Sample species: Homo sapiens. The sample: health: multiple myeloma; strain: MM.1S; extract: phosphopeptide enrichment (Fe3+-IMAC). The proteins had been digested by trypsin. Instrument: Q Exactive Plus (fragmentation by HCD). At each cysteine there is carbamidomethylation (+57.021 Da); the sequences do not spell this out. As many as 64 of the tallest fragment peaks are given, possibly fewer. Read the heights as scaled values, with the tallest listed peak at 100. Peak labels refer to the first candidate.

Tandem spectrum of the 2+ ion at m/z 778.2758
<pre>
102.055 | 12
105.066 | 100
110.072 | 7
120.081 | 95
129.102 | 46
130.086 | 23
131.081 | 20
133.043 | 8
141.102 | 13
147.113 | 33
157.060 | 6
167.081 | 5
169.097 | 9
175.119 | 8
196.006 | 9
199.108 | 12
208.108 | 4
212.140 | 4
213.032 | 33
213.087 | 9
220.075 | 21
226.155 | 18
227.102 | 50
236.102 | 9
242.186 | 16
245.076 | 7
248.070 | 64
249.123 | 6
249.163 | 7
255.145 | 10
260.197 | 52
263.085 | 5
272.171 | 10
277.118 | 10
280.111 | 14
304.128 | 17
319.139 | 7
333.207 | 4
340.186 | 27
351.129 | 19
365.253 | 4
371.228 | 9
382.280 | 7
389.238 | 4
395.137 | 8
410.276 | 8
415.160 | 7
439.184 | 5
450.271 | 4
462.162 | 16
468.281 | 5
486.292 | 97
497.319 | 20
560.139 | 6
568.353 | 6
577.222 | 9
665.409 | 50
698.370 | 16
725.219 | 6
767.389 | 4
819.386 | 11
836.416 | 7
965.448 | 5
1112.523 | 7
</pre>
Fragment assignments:
E immonium 102.06
F immonium 120.08
y1-H2O 129.10
y1-NH3 130.09
C(cam) immonium 133.04
y1 147.11
a2 220.08
y2-H2O 242.19
b2 248.07
y2 260.20
internal PEL 340.19
y3-H2O 371.23
y3 389.24
b3 395.14
internal PDPE 439.18
y4-H2O 468.28
y4 486.29
y6 698.37
y7-H3PO4 767.39
Match: SCFES[+79.9663]S[+79.9663]PDPELK - 0.99
Mass error: +1.3 ppm | Explained intensity: 48% | Bond coverage: 7 of 11 | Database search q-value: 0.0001 | Species: Homo sapiens